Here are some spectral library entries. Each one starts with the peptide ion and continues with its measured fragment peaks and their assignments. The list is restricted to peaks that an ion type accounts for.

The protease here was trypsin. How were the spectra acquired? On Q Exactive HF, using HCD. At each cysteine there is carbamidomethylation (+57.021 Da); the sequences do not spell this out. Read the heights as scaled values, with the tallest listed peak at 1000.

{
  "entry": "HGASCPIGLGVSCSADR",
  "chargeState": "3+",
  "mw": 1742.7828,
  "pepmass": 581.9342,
  "mz_values": [129.1022, 133.0429, 143.1178, 157.0964, 158.0921, 171.1128, 175.1189, 183.1491, 195.0884, 211.1444, 228.1345, 353.1559, 448.2158, 485.1924, 495.1768, 513.1879, 608.2457, 695.2771, 723.3231, 752.3501, 780.3465, 794.3462, 851.3679, 893.4334, 950.4518, 964.4537, 1021.4740],
  "intensity_values": [921, 70, 157, 58, 126, 144, 490, 483, 91, 63, 101, 56, 173, 61, 187, 1000, 214, 791, 123, 56, 471, 198, 783, 65, 218, 115, 583],
  "annotation": ["internal-GV-CO", "imm C(cam)", "internal-IG-CO", "internal-GV", "y1-NH3", "internal-IG", "y1", "internal-PI-CO", "b2", "internal-PI", "internal-GLG", "b4", "y4", "a5", "b5-H2O", "b5", "y5", "y6", "b7", "a8", "b8", "y7", "y8", "b9", "b10", "y9", "y10"]
}
Probability correct: 99%